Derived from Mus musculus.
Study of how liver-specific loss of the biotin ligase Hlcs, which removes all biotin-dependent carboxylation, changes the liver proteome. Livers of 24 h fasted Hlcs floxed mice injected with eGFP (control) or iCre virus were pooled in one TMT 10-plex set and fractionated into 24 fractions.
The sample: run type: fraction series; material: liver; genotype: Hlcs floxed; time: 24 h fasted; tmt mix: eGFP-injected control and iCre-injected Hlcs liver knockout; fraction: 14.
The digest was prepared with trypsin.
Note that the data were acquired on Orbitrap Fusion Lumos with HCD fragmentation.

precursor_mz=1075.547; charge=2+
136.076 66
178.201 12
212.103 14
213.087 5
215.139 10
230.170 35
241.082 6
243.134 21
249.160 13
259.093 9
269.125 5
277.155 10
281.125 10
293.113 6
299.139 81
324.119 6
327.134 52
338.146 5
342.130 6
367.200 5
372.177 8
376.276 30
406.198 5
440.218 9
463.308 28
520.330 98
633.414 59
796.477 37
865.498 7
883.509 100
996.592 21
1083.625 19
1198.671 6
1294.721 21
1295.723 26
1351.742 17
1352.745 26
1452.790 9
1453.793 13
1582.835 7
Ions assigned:
y1	376.28
y2	463.31
y3	520.33
y4	633.41
y5	796.48
y6	883.51
y7	996.59
y8	1083.63
y10	1294.72
y11	1351.74
y12	1452.79
b2	327.13
b3	440.22
y6-H2O	865.50
a2	299.14
PN internal	212.10
LE-CO internal	215.14
EE-H2O internal	241.08
LE internal	243.13
YL-CO internal	249.16
EE internal	259.09
GPN internal	269.13
YL internal	277.16
LEE internal	372.18
YLE internal	406.20
Imm-Y	136.08
cleaved tag	230.17
y10 13C	1295.72
y11 13C	1352.75
y12 13C	1453.79
Candidates:
1. YYLEETGPNSISYLGSK(+229.16)	99%
Chemical formula: C95[13C]4H149N20[15N]O32 | Monoisotopic mass: 2149.0782 Da | Explained intensity: 93% | Bonds covered: 13 of 16 | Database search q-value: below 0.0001 | Source protein: Malonyl-CoA decarboxylase, mitochondrial (Mlycd, Q99J39) | Residues: 455-471 | Species: Mus musculus | Measured neutral mass: 2149.079 Da